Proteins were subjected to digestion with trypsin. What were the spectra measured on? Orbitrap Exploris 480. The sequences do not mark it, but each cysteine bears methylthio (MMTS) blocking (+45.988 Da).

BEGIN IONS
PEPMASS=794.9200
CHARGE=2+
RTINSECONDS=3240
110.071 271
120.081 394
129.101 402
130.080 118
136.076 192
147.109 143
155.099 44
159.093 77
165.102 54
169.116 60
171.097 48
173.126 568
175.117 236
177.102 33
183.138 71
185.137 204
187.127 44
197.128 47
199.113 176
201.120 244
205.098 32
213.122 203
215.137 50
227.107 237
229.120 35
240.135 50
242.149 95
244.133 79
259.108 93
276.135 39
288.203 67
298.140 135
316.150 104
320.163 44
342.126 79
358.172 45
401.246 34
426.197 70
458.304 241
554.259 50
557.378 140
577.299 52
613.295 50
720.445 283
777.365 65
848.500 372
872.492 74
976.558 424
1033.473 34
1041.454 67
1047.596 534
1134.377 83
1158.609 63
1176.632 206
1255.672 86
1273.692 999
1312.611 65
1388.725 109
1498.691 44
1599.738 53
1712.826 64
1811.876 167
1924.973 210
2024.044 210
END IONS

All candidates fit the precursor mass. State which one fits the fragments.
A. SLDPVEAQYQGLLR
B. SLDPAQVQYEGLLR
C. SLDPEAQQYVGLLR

C, which is SLDPEAQQYVGLLR. Number of matched b and y ions: 8 for A, 8 for B and 13 for C.

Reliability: 99%
Explained peaks: 175.117 (y(1)) | 288.203 (y(2)) | 458.304 (y(4)) | 557.378 (y(5)) | 720.445 (y(6)) | 848.500 (y(7)) | 976.558 (y(8)) | 1047.596 (y(9)) | 1176.632 (y(10)) | 1273.692 (y(11)) | 1388.725 (y(12)) | 201.120 (b(2)) | 316.150 (b(3)) | 1255.672 (y(11)-18) | 298.140 (b(3)-18) | 173.126 (a(2)) | 229.120 (int. LD) | 320.163 (int. YVG) | 426.197 (int. PEAQ) | 554.259 (int. PEAQQ) | 136.076 (imm. Y)